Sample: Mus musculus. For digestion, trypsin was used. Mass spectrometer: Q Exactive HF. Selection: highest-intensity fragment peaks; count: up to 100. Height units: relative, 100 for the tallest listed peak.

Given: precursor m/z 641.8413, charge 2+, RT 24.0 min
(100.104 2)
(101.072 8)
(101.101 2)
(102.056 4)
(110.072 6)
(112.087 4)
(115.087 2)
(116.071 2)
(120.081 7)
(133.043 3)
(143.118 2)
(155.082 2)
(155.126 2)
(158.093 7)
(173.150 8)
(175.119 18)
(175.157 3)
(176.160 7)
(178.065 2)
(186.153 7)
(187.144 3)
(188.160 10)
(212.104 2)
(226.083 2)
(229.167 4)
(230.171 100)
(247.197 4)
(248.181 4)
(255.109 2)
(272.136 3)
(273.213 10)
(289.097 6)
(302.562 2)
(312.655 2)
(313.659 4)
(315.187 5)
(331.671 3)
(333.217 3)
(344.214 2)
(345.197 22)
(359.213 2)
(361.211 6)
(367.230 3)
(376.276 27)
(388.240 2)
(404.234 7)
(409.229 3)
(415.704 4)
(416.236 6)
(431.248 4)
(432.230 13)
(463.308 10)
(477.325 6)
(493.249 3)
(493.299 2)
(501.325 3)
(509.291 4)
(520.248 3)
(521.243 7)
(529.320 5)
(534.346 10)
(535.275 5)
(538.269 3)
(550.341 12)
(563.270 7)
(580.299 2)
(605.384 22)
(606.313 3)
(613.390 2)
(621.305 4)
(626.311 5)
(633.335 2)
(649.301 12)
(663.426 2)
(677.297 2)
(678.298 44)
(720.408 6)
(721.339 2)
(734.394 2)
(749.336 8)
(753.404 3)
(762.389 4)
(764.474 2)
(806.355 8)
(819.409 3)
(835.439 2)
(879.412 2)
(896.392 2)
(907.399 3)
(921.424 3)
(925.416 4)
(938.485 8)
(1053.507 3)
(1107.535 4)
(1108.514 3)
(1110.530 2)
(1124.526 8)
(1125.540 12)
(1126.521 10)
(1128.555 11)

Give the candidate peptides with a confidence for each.
[TMT6plex]-DSMDAGTK[TMT6plex] (99%)

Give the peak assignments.
230.171 -> tag ion; 345.197 -> b1; 376.276 -> y1; 404.234 -> a2; 432.230 -> b2; 477.325 -> y2; 534.346 -> y3; 535.275 -> a3; 563.270 -> b3; 605.384 -> y4; 678.298 -> b4; 720.408 -> y5; 721.339 -> a5; 749.336 -> b5; 806.355 -> b6; 879.412 -> a7; 907.399 -> b7; 938.485 -> y7

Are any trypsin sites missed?
None present.

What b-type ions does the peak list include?
b1, b2, b3, b4, b5, b6 and b7.